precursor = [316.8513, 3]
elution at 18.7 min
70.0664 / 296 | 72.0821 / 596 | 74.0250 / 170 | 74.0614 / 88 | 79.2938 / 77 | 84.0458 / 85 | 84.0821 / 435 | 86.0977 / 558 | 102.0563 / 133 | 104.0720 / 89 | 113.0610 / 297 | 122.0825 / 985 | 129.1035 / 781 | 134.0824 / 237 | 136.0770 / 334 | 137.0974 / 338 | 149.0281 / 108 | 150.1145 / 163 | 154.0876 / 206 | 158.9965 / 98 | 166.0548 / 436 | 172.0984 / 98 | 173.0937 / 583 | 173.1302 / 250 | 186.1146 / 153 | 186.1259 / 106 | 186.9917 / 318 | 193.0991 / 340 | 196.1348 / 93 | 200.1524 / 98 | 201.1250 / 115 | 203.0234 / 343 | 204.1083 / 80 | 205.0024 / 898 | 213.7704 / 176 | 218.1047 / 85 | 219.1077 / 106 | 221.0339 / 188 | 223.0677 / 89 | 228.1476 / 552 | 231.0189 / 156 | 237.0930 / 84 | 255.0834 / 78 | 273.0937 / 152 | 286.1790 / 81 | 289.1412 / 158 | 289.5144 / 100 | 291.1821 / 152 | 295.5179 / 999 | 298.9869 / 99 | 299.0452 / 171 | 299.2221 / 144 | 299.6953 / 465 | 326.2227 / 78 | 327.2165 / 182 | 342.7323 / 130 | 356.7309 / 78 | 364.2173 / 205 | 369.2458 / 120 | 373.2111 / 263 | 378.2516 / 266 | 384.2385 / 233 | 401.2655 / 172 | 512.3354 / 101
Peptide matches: {"RAVGKSLAM(ox)": "firm, 99%"}
PTMs: oxidation on M9
Elemental formula: C39H73N13O12S
Share of listed intensity explained: 36%
Bonds covered: 6 of 8
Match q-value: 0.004
Species: Homo sapiens
Order not shown by the fragments: R1-A2, S6-L7
Peaks accounted for: y1 +M(ox) = 166.05, y2 +A = 237.09, b2 +RA = 228.15, b3 +V = 327.22, b4 +G = 384.24, b5 +K = 512.34, b7++ +SL = 356.73, y1-CH4SO = 102.06, y2-CH4SO = 173.09, y3-CH4SO = 286.18, y4-CH4SO = 373.21, b6-H2O++ = 291.18, a2 = 200.15, a3 = 299.22, prec-CH4SO+++ = 295.52, immonium V = 72.08, immonium K-NH3 = 84.08, immonium L/I = 86.10

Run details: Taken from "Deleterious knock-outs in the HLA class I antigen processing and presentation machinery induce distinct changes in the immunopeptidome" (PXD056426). Sample source (organism): Homo sapiens. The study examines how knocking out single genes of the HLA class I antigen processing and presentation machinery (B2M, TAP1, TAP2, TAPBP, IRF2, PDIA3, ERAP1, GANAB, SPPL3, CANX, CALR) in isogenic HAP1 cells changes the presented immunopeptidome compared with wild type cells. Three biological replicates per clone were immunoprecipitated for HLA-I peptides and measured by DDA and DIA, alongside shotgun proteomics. Sample conditions: strain: HAP1; material: cultured cells; extract: HLA class I immunopeptides (W6/32 immunoprecipitation). The peptides went into the measurement without being digested by a protease. Run on Q Exactive HF, fragmented with HCD.